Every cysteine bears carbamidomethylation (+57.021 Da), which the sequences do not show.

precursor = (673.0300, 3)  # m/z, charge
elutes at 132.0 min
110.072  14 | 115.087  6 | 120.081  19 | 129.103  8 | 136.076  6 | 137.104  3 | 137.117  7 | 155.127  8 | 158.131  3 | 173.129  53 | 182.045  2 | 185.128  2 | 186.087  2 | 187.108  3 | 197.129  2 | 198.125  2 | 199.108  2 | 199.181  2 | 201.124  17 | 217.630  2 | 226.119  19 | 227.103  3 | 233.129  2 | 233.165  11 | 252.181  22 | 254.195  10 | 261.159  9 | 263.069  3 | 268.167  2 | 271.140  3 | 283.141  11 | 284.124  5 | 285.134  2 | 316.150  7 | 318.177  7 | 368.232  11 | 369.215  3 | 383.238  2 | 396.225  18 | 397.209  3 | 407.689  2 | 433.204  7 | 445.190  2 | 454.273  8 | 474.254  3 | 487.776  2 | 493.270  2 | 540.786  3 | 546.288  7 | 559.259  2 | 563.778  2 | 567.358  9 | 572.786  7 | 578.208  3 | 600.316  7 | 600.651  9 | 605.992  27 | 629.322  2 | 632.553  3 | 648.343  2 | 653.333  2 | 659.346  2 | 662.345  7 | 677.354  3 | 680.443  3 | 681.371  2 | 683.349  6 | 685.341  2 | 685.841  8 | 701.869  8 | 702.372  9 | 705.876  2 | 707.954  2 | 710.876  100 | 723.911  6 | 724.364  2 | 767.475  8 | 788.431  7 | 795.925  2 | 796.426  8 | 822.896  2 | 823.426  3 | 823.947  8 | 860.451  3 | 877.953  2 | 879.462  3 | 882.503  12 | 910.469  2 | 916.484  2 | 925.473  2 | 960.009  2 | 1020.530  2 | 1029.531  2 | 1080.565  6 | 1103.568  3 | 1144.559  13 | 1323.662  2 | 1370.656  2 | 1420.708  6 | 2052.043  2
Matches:
1. SIPQGLPPSLTELHLDGNK isolated at M+1 (confidence 0.90)
PTMs: none; Calculated monoisotopic mass: 2015.0688 Da; Explained intensity: 47%; Stretches of unproven order: S1-I2, P3-Q4, G5-L6, P8-T11, N18-K19
What each peak is: 110.072 -> imm H, 129.103 -> y1-H2O, 173.129 -> a2, 201.124 -> b2, 261.159 -> y2, 268.167 -> internal GLP, 283.141 -> internal PQG, 318.177 -> y3, 396.225 -> internal IPQG, 433.204 -> y4, 546.288 -> y5, 605.992 -> y17^3, 653.333 -> y12-H2O^2, 662.345 -> y12^2, 683.349 -> y6, 701.869 -> y13-H2O^2, 702.372 -> y13-NH3^2, 710.876 -> y13^2, 795.925 -> y15^2, 796.426 -> y7, 860.451 -> b9-NH3, 925.473 -> y8

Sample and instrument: The origin of the sample is Homo sapiens. Fragmentation | HCD.